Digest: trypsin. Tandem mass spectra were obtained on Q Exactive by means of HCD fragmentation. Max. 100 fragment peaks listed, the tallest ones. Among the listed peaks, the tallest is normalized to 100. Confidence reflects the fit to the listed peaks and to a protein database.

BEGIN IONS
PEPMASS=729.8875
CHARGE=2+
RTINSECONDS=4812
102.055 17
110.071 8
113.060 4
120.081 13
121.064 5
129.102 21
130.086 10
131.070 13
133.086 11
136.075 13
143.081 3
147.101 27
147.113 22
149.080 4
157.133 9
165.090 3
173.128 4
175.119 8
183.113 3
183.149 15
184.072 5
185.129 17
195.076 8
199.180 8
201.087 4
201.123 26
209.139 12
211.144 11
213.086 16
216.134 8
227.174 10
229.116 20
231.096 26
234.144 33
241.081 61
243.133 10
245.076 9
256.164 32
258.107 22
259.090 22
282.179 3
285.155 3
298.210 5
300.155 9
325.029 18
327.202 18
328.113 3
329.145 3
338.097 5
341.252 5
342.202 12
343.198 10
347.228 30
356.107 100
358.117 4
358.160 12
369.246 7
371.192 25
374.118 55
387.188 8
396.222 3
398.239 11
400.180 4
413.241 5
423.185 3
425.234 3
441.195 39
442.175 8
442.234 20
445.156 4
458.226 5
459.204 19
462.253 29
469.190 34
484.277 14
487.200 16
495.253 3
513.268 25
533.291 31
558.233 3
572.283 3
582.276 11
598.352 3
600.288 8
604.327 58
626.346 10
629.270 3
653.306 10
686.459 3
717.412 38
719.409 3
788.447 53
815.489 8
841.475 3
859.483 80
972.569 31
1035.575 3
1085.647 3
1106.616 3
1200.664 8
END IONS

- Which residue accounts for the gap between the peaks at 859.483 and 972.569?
  Taking the difference yields 113.086, in agreement with leucine or isoleucine (L/I), residue mass 113.084.

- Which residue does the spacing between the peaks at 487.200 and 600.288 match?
  The gap equals 113.088 and corresponds to leucine or isoleucine (L/I), which has a residue mass of 113.084.

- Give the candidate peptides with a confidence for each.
  EEDLLAAIAADLSK (99%)

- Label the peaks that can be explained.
  - y1, 147.113
- y2, 234.144
- y3, 347.228
- y4, 462.253
- y5, 533.291
- y6, 604.327
- y7, 717.412
- y8, 788.447
- y9, 859.483
- y10, 972.569
- y11, 1085.647
- y12, 1200.664
- b2, 259.090
- b3, 374.118
- b4, 487.200
- b5, 600.288
- y1-H2O, 129.102
- y1-NH3, 130.086
- y2-H2O, 216.134
- y9-H2O, 841.475
- b2-H2O, 241.081
- b3-H2O, 356.107
- b4-H2O, 469.190
- b5-H2O, 582.276
- b6-H2O, 653.306
- a1, 102.055
- a2, 231.096
- a4, 459.204
- int AA, 143.081
- int LA-CO, 157.133
- int LS-CO, 173.128
- int LS-H2O, 183.113
- int LA, 185.129
- int LL-CO, 199.180
- int LS, 201.123
- int LL, 227.174
- int DL, 229.116
- int ED, 245.076
- int LAA, 256.164
- int AAD, 258.107
- int LLA, 298.210
- int ADL, 300.155
- int AAIA, 327.202
- int DLL, 342.202
- int EDL, 358.160
- int LLAA, 369.246
- int IAAD, 371.192
- int ADLS, 387.188

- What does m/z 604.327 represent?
  The annotation at m/z 604.327 is y6, which stands for the last 6 residues (AADLSK), charge 1+.

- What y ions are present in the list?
  y1, y2, y3, y4, y5, y6, y7, y8, y9, y10, y11 and y12.

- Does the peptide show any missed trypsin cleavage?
  None present.

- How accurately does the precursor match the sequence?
  With a calculated m/z of 729.8879, the error comes to -0.6 ppm.